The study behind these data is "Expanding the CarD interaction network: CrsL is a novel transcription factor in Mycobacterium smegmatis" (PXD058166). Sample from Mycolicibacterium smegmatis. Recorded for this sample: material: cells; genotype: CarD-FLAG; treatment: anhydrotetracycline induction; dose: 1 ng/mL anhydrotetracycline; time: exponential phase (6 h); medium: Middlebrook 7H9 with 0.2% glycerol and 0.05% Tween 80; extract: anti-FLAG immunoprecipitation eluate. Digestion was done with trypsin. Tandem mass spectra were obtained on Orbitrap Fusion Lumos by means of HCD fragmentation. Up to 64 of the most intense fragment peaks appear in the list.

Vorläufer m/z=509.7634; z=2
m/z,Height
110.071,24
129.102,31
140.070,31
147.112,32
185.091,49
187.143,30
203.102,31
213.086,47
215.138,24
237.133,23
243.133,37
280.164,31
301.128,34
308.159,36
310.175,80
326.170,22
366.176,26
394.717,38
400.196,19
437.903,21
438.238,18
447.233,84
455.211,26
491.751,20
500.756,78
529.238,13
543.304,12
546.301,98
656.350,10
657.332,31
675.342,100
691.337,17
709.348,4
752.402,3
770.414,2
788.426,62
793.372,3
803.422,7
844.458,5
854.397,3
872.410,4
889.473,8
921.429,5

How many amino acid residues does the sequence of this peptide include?
The peptide has 8 residues.

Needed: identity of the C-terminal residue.
Lysine, written K.

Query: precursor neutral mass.
1017.512 Da, i.e. (m/z − 1.00728) × 2.

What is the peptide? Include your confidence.
1. ETLEVHYK 0.99

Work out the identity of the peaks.
147.112	y1
310.175	y2
447.233	y3
546.301	y4
675.342	y5
788.426	y6
394.717	y6²⁺
889.473	y7
709.348	b6
872.410	b7
129.102	y1-H2O
657.332	y5-H2O
770.414	y6-H2O
213.086	b2-H2O
326.170	b3-H2O
455.211	b4-H2O
691.337	b6-H2O
854.397	b7-H2O
203.102	a2
500.756	precursor-H2O²⁺
187.143	int TL-CO
215.138	int TL
237.133	int VH
243.133	int LE
301.128	int HY
366.176	int EVH
400.196	int VHY
529.238	int EVHY
110.071	imm. H

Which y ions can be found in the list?
y1, y2, y3, y4, y5, y6 and y7.

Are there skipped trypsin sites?
No site was missed.

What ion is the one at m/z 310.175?
m/z 310.175 is due to y2, that is, the last 2 residues (YK), charge 1+.

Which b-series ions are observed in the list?
b6 and b7.